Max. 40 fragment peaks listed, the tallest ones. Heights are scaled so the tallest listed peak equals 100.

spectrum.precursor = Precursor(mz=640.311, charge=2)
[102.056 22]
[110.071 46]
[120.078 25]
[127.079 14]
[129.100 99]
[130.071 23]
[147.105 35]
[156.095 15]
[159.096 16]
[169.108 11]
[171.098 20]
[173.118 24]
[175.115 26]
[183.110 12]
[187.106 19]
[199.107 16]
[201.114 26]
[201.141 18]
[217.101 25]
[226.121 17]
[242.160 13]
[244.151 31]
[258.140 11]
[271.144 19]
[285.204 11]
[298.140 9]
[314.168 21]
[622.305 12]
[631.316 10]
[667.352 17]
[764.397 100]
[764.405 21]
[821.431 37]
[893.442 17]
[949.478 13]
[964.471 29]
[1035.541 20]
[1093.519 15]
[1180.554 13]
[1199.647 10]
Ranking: {"VSEAEPSYLER": "99%"}
PTMs: none
Share of listed intensity explained: 27%
Bonds covered: 6 of 10
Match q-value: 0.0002
Fragment matches: imm. E = 102.06; b2 = 187.11; b3-H2O = 298.14; precursor-H2O²⁺ = 631.32; y5 = 667.35; y6 = 764.40; y7 = 893.44; y8 = 964.47; y9 = 1093.52; y10 = 1180.55

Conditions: Peptides were produced with trypsin as the protease.